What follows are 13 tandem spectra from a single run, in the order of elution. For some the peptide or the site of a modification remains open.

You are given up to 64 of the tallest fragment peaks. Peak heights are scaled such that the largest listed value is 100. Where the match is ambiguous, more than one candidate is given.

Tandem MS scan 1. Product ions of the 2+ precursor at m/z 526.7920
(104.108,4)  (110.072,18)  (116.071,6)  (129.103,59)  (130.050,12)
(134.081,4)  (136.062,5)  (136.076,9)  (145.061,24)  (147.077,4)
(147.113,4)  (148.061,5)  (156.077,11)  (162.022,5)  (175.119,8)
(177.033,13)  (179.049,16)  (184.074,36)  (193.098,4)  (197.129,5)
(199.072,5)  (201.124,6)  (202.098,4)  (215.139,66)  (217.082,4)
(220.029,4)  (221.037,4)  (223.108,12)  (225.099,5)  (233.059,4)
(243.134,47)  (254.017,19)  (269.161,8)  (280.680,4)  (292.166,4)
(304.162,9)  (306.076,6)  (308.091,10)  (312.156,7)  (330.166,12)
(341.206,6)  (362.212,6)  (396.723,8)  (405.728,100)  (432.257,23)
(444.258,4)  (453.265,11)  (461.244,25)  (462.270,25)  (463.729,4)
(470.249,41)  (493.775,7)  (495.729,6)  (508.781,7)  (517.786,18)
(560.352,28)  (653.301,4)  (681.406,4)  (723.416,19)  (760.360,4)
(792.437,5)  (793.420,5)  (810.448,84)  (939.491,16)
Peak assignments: 130.050: y1-18 | 136.076: imm. Y | 148.061: y1 | 199.072: int(ES-18) | 215.139: a2 | 217.082: int(ES) | 243.134: b2 | 280.680: y4^2+ | 292.166: int(YK) | 304.162: y2 | 312.156: b3-18 | 330.166: b3 | 362.212: y5^2+ | 396.723: y6-18^2+ | 405.728: y6^2+ | 432.257: y3 | 444.258: b7-18^2+ | 453.265: b7^2+ | 461.244: y7-18^2+ | 470.249: y7^2+ | 517.786: precursor-18^2+ | 560.352: y4 | 723.416: y5 | 792.437: y6-18 | 793.420: y6-17 | 810.448: y6 | 939.491: y7
Matches:
#1 LESYKKRE, confident, 99%

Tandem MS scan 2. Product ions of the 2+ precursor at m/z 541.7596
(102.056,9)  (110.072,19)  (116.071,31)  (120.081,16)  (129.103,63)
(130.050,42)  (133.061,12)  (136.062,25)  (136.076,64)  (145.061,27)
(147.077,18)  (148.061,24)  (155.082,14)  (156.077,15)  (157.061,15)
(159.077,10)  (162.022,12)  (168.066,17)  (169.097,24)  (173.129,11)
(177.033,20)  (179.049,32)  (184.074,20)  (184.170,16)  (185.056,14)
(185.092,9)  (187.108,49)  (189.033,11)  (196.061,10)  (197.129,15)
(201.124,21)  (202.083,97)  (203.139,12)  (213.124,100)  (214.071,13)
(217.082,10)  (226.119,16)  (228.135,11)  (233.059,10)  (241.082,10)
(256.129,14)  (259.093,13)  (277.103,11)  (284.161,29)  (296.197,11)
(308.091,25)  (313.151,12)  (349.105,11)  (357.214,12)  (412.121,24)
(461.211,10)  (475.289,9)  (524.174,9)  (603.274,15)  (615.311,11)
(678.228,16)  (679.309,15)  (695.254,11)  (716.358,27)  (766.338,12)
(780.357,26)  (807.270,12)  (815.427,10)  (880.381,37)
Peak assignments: none made
Matches: unassigned

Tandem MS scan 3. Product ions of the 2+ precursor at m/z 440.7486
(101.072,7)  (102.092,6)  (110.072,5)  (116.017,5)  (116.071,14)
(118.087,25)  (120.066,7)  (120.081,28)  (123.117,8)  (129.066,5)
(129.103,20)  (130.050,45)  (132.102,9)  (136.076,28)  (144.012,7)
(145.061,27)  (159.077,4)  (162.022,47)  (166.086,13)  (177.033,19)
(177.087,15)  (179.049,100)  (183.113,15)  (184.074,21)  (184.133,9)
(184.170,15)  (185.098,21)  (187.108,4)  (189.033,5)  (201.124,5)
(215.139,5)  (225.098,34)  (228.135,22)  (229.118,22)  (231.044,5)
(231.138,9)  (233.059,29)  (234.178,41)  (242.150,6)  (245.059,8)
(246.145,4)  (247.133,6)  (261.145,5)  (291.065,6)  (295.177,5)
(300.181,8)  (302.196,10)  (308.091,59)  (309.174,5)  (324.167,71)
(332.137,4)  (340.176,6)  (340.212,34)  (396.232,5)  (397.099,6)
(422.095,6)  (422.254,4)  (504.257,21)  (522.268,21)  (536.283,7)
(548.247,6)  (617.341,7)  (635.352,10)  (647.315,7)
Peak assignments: 101.072: imm. Q | 110.072: imm. H | 118.087: y1 | 225.098: b2 | 228.135: y2-18 | 229.118: y2-17 | 246.145: y2 | 309.174: b6-18^2+ | 324.167: b3 | 504.257: b5-18 | 522.268: b5 | 617.341: b6-18 | 635.352: b6
Matches:
#1 SHVPTLQV, fairly confident, 90%

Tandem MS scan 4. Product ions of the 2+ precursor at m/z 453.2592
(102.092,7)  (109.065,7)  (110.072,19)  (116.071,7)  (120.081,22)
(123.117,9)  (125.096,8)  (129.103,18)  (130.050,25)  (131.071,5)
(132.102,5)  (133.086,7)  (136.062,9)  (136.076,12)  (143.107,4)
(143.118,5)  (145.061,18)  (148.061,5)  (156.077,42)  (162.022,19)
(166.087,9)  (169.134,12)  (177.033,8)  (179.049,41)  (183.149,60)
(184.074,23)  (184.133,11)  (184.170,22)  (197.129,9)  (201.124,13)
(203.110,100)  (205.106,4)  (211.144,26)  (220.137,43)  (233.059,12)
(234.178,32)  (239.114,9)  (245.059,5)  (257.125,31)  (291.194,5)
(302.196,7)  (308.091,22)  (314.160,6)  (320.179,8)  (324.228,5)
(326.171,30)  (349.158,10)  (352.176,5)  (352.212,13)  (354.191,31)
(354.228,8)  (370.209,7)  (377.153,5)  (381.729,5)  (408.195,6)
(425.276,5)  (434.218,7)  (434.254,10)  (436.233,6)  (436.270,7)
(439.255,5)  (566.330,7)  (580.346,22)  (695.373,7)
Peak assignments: 110.072: imm. H | 156.077: y1 | 183.149: a2 | 211.144: b2 | 239.114: y2-18 | 257.125: y2 | 324.228: int(PLI) | 326.171: b3 | 370.209: y3 | 425.276: int(PLIT) | 439.255: int(LDPL) | 580.346: y5 | 695.373: y6
Matches:
#1 PLDPLITH, fairly confident, 85%

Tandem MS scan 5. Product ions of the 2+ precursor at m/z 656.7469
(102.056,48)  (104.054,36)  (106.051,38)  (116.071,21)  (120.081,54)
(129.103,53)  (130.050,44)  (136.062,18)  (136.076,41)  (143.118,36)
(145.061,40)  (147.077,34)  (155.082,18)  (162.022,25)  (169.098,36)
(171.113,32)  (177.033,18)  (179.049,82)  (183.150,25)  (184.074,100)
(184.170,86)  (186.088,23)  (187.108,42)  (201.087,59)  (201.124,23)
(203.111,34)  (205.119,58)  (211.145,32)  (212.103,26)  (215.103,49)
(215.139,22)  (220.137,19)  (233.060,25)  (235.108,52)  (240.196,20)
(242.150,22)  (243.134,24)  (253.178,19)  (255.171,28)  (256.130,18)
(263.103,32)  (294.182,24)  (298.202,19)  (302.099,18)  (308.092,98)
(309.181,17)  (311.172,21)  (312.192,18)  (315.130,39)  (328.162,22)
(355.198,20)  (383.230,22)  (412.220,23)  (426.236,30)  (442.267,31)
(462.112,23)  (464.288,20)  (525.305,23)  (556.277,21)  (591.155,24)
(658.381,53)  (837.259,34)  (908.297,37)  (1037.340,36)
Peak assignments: none made
Matches: no reliable match

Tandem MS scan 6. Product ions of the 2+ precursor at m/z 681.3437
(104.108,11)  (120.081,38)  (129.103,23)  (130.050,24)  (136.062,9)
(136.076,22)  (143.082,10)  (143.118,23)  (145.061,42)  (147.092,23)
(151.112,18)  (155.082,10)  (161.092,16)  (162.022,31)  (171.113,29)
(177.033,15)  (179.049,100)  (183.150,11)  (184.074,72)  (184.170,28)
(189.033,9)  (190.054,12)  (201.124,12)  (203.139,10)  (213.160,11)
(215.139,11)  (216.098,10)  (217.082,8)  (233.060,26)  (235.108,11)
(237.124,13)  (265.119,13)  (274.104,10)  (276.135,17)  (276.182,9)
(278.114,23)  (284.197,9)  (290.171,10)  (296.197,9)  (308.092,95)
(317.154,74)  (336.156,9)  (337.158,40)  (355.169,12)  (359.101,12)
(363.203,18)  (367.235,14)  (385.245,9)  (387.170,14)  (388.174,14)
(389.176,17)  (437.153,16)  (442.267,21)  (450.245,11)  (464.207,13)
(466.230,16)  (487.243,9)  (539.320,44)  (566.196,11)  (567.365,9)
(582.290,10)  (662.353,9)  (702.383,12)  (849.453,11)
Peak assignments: none made
Matches: none found

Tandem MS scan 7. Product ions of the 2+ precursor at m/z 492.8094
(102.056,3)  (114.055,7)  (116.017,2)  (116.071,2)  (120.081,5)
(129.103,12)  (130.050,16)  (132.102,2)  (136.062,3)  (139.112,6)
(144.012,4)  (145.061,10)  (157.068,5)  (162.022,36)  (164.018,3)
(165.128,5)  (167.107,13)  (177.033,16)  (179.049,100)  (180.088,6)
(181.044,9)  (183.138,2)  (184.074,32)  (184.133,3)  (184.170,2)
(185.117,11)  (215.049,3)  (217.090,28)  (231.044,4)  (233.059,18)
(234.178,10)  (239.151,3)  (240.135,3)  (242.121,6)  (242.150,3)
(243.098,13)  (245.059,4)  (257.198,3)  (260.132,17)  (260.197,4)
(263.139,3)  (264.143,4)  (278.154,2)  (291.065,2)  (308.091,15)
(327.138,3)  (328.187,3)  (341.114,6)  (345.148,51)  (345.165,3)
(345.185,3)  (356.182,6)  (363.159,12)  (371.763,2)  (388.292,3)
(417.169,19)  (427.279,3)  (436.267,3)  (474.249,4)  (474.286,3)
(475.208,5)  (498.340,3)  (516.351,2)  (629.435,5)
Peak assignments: none made
Matches: none found

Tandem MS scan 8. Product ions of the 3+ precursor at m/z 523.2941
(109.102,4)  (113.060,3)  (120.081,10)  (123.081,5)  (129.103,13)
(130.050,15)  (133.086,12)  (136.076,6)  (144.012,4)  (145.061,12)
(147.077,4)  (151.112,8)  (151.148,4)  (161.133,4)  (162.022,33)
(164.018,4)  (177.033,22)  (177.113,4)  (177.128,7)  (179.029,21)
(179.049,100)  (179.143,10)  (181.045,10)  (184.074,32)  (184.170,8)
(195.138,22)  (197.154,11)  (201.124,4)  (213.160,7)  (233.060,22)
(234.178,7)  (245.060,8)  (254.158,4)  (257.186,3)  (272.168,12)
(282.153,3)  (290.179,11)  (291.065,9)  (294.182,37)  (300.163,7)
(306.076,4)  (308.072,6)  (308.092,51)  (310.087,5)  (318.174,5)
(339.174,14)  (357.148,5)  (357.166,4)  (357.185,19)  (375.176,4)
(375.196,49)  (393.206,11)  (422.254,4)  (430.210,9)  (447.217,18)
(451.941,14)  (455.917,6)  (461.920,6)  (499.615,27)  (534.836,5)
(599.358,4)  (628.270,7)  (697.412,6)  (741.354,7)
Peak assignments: none made
Matches: no reliable match

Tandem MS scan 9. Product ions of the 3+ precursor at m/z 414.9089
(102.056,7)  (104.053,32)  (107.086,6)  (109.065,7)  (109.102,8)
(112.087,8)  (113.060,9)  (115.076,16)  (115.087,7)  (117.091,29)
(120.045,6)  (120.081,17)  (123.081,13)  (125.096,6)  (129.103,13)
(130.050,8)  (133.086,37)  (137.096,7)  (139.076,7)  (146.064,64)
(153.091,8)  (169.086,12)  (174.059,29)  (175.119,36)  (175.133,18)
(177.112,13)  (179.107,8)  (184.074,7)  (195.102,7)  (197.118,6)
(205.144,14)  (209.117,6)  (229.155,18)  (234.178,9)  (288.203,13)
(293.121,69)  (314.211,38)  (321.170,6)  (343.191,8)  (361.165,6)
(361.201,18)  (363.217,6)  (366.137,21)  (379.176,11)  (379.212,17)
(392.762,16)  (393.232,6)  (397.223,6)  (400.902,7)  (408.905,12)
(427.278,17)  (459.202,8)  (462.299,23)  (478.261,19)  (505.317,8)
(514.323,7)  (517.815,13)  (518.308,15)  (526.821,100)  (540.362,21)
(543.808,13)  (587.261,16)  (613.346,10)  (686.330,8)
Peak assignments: 102.056: imm. E | 104.053: imm. M | 112.087: imm. R-17 | 146.064: a1 | 174.059: b1 | 175.119: y1 | 288.203: y2 | 314.211: y7^3+ | 392.762: y6^2+ | 408.905: precursor-18^3+ | 427.278: y3-17 | 459.202: b3 | 462.299: y7-17^2+ | 478.261: b7^2+ | 526.821: y8-17^2+ | 540.362: y4-17 | 587.261: b4 | 686.330: b5
Matches:
#1 [+42.0106]-MERQVLRLR, fairly confident, 95%

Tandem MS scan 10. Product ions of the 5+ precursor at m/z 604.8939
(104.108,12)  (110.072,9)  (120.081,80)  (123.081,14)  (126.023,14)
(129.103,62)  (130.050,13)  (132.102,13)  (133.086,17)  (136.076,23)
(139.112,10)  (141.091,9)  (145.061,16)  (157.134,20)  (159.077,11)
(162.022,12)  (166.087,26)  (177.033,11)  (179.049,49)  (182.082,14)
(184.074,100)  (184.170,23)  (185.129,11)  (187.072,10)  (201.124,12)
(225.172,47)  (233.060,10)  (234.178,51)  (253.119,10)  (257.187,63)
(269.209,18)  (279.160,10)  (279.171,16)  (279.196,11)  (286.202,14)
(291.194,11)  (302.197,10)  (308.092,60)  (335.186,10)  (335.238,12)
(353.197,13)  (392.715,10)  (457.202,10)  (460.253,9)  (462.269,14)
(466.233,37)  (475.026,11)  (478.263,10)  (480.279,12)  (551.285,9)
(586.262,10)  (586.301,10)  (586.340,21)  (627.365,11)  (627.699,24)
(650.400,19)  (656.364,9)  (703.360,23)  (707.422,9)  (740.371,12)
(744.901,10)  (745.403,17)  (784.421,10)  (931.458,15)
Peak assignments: none made
Matches: no reliable match

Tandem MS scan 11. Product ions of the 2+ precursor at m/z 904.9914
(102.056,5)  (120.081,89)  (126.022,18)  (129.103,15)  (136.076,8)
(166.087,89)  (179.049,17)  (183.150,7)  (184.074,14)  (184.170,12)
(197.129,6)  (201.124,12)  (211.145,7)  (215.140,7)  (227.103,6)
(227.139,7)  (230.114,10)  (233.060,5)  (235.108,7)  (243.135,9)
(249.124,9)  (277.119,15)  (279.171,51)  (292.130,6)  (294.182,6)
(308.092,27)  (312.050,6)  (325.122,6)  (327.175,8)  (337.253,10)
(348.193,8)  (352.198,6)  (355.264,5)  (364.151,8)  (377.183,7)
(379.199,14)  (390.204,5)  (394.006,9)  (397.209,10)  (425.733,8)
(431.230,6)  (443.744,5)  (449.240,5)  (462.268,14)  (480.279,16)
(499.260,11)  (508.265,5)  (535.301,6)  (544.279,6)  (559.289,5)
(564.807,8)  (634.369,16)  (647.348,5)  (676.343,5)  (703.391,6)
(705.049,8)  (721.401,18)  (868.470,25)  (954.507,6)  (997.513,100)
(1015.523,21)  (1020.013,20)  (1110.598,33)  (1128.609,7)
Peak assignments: none made
Matches: none found

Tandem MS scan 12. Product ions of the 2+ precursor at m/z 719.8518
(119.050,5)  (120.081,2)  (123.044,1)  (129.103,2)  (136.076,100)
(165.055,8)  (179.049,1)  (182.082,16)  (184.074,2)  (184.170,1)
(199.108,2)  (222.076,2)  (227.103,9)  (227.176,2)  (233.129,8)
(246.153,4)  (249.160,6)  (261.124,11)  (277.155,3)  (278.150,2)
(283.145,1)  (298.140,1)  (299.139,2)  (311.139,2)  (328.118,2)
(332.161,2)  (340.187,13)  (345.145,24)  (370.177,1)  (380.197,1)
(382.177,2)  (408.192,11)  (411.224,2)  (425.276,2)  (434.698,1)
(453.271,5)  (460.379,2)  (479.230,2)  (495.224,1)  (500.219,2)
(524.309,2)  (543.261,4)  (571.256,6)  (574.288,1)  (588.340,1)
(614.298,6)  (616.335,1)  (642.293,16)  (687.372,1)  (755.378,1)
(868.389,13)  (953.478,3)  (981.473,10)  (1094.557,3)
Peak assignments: 120.081: imm. F | 136.076: imm. Y | 182.082: y1 | 199.108: int(PE-28) | 227.103: int(PE) | 227.176: int(LL) | 233.129: a2 | 249.160: int(LY-28) | 261.124: b2 | 277.155: int(LY) | 283.145: int(YF-28) | 298.140: int(APE) | 311.139: int(YF) | 332.161: int(YAP) | 340.187: int(PEL) | 345.145: y2 | 380.197: a3 | 382.177: int(FYA) | 408.192: b3 | 411.224: int(APEL) | 453.271: int(PELL) | 479.230: int(FYAP) | 543.261: a4 | 571.256: b4 | 614.298: a5 | 616.335: int(PELLY) | 642.293: b5 | 868.389: b7 | 953.478: a8 | 981.473: b8 | 1094.557: b9
Matches:
#1 PYFYAPELLYY, fairly confident, 90%

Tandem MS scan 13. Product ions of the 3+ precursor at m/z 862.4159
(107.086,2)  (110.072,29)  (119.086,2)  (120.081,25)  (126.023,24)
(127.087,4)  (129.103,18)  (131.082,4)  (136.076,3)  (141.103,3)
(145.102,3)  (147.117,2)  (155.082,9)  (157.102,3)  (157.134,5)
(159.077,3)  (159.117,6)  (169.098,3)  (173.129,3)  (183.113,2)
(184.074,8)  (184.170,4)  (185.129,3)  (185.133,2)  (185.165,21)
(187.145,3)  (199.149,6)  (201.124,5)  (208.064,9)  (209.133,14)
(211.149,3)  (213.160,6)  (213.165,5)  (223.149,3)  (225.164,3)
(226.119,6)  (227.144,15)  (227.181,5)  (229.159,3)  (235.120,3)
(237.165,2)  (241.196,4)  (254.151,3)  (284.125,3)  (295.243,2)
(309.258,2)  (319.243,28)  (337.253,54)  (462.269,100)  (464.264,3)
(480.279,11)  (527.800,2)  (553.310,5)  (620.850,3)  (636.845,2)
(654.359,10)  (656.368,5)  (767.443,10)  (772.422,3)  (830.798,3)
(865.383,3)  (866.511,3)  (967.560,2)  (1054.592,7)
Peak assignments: none made
Matches: no confident match

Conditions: Source organism: Mus musculus. Peptidome map of seven metabolically active mouse tissues (liver, muscle, ileum, brain, pancreas, epididymal and subcutaneous fat) from four diabetes-research mouse groups: leptin receptor-deficient db/db versus db/+ on C57BL/KS, and C57BL/6J on low-fat versus high-fat diet, with 12 animals per group. The data were used to train a machine learning model that ranks candidate bioactive peptides, some of which were then tested for function. The experiment did not involve protease digestion of the sample. Frag. method: HCD.